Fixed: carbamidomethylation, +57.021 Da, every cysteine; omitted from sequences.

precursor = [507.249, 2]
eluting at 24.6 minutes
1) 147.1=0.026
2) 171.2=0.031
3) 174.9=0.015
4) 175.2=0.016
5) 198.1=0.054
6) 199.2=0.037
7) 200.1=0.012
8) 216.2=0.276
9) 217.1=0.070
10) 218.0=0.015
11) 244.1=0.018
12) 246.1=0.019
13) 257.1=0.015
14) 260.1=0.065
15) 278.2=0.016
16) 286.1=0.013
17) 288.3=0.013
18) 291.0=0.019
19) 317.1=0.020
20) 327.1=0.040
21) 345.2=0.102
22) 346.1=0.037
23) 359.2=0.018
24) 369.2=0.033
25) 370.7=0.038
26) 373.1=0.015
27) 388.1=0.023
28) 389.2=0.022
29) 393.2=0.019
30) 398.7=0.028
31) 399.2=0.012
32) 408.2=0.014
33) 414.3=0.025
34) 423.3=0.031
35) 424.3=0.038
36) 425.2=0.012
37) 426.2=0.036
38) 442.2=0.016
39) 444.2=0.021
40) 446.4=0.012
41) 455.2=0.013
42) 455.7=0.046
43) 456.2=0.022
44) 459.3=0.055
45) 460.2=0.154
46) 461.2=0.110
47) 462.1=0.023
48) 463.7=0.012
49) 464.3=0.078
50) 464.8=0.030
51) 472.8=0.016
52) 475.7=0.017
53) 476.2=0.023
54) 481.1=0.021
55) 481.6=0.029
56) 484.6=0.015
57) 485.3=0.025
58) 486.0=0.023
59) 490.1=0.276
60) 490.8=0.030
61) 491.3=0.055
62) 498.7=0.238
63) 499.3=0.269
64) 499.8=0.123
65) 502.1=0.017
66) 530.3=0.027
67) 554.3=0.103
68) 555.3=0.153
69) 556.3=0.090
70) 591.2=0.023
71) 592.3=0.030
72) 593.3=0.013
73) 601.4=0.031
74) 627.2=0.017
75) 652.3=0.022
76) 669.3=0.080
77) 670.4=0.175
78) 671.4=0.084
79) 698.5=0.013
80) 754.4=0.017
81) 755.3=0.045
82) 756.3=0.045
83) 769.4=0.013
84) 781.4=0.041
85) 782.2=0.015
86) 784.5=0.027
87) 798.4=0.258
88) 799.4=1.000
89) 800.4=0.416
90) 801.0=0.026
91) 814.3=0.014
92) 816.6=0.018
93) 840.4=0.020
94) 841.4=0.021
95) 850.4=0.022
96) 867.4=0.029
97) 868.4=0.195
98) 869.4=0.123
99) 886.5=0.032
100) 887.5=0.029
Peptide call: SKEDMYLK
Est. probability: 99%
Alternatives: none found
Explained intensity: 21%
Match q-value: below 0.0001
Organism: Prymnesium parvum
Ions assigned: 147.1 -> y1 | 260.1 -> y2 | 423.3 -> y3 | 554.3 -> y4 | 669.3 -> y5 | 798.4 -> y6 | 216.2 -> b2 | 345.2 -> b3 | 460.2 -> b4 | 591.2 -> b5 | 867.4 -> b7 | 652.3 -> y5-NH3 | 781.4 -> y6-NH3 | 198.1 -> b2-H2O | 327.1 -> b3-H2O | 850.4 -> b7-NH3

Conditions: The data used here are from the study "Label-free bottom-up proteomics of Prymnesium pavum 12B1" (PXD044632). Organism(s): Prymnesium parvum. Sample details: strain: 12B1; material: lyophilized cell pellet; extract: tryptic peptides (urea/SDS lysate). Cleaved with trypsin. Fragmentation by CID; spectra measured on Orbitrap Fusion. Fragment m/z values are accurate only to about 0.5.